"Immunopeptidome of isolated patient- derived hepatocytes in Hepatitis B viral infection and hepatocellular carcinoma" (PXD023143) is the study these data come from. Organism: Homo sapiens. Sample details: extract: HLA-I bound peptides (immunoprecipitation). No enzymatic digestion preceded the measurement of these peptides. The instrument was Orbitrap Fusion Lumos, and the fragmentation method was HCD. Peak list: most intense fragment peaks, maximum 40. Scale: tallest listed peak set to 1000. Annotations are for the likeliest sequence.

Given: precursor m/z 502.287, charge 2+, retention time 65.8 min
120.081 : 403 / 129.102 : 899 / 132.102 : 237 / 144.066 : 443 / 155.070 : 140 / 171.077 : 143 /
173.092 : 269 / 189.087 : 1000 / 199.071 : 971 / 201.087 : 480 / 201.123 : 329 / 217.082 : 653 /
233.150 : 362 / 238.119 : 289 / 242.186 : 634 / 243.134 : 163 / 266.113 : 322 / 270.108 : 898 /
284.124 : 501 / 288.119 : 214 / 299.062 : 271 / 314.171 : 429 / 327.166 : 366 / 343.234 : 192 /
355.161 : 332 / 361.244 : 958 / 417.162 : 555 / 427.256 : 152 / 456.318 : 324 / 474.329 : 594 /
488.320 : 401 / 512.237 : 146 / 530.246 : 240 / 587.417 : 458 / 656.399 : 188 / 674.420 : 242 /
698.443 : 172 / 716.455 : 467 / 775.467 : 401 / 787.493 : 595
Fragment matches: 132.102 [y1], 233.150 [y2], 361.244 [y3], 474.329 [y4], 587.417 [y5], 716.455 [y6], 787.493 [y7], 217.082 [b2], 288.119 [b3], 417.162 [b4], 530.246 [b5], 343.234 [y3-H2O], 456.318 [y4-H2O], 698.443 [y6-H2O], 199.071 [b2-H2O], 270.108 [b3-H2O], 512.237 [b5-H2O], 189.087 [a2], 173.092 [internal TA], 201.087 [internal AE], 242.186 [internal IK], 243.134 [internal EI], 314.171 [internal AEI], 427.256 [internal AEII]
Top candidate: DTAEIIKTL (99%)
Matched intensity: 66%
Bonds covered: 7 of 8
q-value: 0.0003
Organism: Homo sapiens
Measured neutral mass: 1002.559 Da
Order not shown by the fragments: D1-T2